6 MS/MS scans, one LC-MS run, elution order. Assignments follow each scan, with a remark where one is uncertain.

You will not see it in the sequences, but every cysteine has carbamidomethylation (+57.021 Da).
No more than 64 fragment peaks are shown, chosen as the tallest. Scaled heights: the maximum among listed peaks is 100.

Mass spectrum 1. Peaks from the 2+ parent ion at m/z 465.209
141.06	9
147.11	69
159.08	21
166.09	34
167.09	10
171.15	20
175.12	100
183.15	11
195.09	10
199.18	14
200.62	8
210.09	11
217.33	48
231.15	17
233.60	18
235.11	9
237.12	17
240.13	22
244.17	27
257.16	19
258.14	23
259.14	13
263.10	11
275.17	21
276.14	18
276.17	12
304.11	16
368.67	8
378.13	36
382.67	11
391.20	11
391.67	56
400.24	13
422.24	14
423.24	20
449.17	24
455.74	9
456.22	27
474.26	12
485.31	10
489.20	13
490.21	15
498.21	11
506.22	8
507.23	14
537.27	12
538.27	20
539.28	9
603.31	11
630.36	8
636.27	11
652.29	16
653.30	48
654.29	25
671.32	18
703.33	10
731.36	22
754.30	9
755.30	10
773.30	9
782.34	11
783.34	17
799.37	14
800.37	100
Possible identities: unknown

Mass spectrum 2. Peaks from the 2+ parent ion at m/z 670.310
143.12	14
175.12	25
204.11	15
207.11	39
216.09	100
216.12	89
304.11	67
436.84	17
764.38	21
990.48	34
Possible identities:
1. AYDPETGSSSGIR (85%)
Mods: none
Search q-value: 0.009
Marked peaks: 175.12 y1 | 764.38 y8 | 990.48 y10 | 207.11 a2

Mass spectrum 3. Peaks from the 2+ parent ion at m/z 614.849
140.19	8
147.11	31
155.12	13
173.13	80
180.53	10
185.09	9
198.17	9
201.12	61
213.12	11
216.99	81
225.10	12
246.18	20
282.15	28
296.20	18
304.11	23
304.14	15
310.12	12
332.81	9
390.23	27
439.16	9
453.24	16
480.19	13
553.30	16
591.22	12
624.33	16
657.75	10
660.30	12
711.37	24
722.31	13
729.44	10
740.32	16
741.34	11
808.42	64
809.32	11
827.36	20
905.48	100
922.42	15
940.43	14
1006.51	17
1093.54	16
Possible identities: unidentified
Several fragments fit a peptide of similar m/z: LSLEGDHSTPPSAYGSVK (3+), giving 147.11 y1 | 201.12 b2 | 246.18 y2 | 390.23 y4 | 553.30 y5 | 711.37 y7 | 808.42 y8 | 905.48 y9

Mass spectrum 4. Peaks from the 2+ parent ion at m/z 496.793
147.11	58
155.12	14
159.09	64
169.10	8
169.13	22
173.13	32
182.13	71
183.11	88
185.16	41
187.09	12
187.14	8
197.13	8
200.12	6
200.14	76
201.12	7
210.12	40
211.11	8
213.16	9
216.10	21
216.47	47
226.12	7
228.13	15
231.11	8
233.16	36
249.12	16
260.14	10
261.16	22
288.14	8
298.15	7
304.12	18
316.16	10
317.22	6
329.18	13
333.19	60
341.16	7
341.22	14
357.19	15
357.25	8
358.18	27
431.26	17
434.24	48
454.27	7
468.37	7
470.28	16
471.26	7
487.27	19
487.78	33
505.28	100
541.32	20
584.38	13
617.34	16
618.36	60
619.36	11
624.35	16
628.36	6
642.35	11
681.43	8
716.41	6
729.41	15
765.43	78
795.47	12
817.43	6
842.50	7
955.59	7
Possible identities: no reliable match

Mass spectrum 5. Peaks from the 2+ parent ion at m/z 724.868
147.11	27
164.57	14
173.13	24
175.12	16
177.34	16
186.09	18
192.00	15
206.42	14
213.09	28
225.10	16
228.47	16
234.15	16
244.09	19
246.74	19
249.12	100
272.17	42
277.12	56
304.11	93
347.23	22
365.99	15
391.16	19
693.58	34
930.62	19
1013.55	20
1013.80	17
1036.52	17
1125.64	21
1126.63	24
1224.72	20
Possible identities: unidentified

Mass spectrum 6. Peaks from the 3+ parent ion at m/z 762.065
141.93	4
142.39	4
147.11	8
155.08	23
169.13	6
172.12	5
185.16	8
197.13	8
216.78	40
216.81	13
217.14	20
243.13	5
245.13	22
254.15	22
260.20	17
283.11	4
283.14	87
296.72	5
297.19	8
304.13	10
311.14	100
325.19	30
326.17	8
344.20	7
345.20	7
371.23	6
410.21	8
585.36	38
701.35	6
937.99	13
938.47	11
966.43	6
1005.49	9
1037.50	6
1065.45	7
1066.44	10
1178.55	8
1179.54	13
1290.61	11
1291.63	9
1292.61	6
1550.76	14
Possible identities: unidentified

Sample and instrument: The sample is from Bos taurus. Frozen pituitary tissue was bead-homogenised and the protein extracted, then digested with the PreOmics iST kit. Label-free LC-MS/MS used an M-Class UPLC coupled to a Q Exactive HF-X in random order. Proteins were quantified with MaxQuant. The sample: material: anterior pituitary; time: 21 weeks of age. Proteolysis: trypsin. The data were collected using HCD fragmentation.